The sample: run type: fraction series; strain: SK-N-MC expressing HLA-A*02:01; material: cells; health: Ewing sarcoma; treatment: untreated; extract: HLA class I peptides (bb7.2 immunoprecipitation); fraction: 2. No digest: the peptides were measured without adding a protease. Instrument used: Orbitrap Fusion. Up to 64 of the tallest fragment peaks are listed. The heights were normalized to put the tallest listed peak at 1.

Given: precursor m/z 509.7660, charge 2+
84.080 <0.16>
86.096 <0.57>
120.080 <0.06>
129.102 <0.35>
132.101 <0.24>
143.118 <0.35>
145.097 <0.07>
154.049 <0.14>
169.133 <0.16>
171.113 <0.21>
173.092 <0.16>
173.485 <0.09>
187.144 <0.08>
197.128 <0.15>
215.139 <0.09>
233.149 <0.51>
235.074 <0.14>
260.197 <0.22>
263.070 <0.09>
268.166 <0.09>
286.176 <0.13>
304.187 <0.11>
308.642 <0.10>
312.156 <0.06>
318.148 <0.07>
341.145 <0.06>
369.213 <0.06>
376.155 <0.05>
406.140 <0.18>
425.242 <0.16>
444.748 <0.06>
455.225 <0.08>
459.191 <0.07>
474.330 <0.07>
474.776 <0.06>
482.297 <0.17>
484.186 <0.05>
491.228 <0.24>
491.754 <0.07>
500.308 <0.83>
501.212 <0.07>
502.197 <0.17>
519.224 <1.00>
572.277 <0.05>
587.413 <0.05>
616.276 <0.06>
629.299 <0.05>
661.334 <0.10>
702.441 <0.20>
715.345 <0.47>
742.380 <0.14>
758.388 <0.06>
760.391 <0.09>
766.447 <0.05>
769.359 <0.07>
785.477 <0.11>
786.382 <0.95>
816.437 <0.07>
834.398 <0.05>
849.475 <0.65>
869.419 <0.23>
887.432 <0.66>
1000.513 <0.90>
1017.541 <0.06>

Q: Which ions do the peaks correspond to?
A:
  132.101 y1
  233.149 y2
  304.187 y3
  500.308 y5
  235.074 b2
  406.140 b4
  519.224 b5
  616.276 b6
  715.345 b7
  786.382 b8
  887.432 b9
  215.139 y2-H2O
  286.176 y3-H2O
  482.297 y5-H2O
  766.447 y8-H2O
  455.225 b5-CH4SO
  501.212 b5-H2O
  502.197 b5-NH3
  769.359 b8-NH3
  869.419 b9-H2O
  491.228 a5
  758.388 a8
  143.118 int(VA-CO)
  145.097 int(AT-CO)
  169.133 int(PV-CO)
  171.113 int(VA)
  173.092 int(AT)
  197.128 int(PV)
  268.166 int(PVA)
  369.213 int(PVAT)
  86.096 imm L/I

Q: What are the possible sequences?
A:
- SM[Oxidation]GNIPVATL (firm, 99%)

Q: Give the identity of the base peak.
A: m/z 519.224 is b5: the first 5 residues (SMGNI), charge 1+.

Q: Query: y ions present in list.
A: y1, y2, y3 and y5.

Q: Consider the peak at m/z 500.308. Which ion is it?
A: The annotation at m/z 500.308 is y5, which stands for the last 5 residues (PVATL), charge 1+.

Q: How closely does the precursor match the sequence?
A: The deviation from the calculated m/z of 509.7655 is +0.9 ppm.